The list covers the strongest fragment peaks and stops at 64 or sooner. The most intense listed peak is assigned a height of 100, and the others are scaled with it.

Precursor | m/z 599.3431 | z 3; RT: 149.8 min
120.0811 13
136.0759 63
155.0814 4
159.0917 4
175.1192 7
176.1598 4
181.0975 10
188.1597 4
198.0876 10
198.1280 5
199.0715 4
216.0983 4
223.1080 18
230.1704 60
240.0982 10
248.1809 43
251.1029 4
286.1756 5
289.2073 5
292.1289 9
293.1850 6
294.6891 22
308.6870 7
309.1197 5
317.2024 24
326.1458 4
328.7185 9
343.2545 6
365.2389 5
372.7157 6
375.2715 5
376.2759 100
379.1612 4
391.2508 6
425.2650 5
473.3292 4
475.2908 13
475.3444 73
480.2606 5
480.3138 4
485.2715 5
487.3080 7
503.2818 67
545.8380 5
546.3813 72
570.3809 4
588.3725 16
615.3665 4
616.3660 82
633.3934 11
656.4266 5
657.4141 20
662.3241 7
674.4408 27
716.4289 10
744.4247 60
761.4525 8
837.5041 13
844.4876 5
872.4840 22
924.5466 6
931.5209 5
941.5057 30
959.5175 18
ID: [+229.1629]-SWLQQSYQAVK[+229.1629]
How sure: near certain
Other possibilities: none
Modifications: a TMT 6/10/11-plex tag on the N-terminus and a TMT 6/10/11-plex tag on K11 | Elemental formula: C77[13C]8H132N18[15N]2O22 | Monoisotopic mass: 1795.0034 Da | Precursor error: +2.3 ppm | Explained intensity: 77% | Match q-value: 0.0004 | Observed mass: 1795.007 Da | Order not shown by the fragments: none
Fragment annotation:
376.2759  y1
616.3660  b3
475.3444  y2
546.3813  y3
503.2818  b2
136.0759  imm(Y)
744.4247  b4
230.1704  intact tag
941.5057  b6-H2O
674.4408  y4
317.2024  b1
872.4840  b5
657.4141  y4-NH3
223.1080  int. SY-CO
959.5175  b6
588.3725  a3
837.5041  y5
475.2908  a2
716.4289  a4
198.0876  int. QS-H2O
292.1289  int. YQ
844.4876  a5
289.2073  a1
656.4266  y4-H2O
931.5209  a6
485.2715  b2-H2O
379.1612  int. QSY
159.0917  imm(W)
251.1029  int. SY
216.0983  int. QS

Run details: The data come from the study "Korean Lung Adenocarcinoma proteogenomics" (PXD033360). Material from Homo sapiens was analysed. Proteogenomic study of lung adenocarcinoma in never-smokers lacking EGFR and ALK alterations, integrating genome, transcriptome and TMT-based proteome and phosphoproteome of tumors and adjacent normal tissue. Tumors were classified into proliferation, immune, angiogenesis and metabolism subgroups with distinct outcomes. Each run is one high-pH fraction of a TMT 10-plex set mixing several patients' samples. Experimental condition: material: lung tissue; clinical group: never-smoker lung adenocarcinoma without EGFR or ALK alteration; extract: tryptic peptides, high-pH reversed-phase fraction, global proteome; fraction: 22. The digesting enzyme was trypsin. Data were collected with HCD fragmentation on Q Exactive.